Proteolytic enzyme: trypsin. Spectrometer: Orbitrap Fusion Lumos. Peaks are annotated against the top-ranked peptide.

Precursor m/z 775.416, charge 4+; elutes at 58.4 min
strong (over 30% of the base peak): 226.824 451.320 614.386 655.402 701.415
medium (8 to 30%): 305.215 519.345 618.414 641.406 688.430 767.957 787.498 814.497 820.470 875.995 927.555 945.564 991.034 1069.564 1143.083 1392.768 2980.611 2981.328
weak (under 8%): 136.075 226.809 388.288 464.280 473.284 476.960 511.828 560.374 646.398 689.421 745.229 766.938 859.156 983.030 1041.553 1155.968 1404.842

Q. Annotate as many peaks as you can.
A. 451.320: y1 +K[+304.2071], 614.386: y2 +Y, 701.415: y3 +S, 814.497: y4 +I, 519.345: b2 +[+304.2071]-TI, 618.414: b3 +V, 820.470: b5 +SD, 655.402: b7++ +GK[+304.2071], 767.957: b9++ +PQ, 875.995: b11++ +TD, 1069.564: b15++, 1143.083: b16++ +M[+15.9949], 646.398: b7-H2O++, 136.075: immonium Y, 305.215: intact tag

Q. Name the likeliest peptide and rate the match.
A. [+304.2071]-TIVSDGK[+304.2071]PQTDNDTGM[+15.9949]ISYK[+304.2071], probability 99%